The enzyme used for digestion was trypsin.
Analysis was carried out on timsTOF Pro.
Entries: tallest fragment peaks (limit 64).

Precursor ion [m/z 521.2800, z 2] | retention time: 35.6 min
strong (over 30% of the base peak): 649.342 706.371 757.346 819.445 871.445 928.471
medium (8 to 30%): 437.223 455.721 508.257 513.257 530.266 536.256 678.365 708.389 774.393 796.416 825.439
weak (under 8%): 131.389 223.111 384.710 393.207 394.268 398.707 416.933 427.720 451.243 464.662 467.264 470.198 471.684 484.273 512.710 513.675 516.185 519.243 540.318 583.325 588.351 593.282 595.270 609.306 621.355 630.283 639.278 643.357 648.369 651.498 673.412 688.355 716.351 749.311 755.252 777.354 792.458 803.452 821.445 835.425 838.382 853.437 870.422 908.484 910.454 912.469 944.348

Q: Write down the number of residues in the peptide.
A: Residue count: 10.

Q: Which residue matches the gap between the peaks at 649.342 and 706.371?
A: Between the peaks lies a gap of 57.029, matching glycine (G), for which the residue mass is 57.021.

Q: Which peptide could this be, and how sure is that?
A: IGPMLHGLFG [0.99]

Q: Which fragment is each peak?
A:
871.445	y8
928.471	y9
706.371	b7
649.342	b6
819.445	b8
774.393	y7
530.266	y5
621.355	a6
643.357	y6
393.207	y4
223.111	y2
688.355	b7-H2O

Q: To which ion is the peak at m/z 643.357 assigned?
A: m/z 643.357 = y6; the last 6 residues (LHGLFG), charge 1+.

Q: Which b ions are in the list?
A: b6, b7 and b8.

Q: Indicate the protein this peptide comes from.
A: Cytochrome c (PDIGIT_LOCUS12713, A0A9W4UR09), residues 81 to 90.

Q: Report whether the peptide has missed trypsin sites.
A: No, none.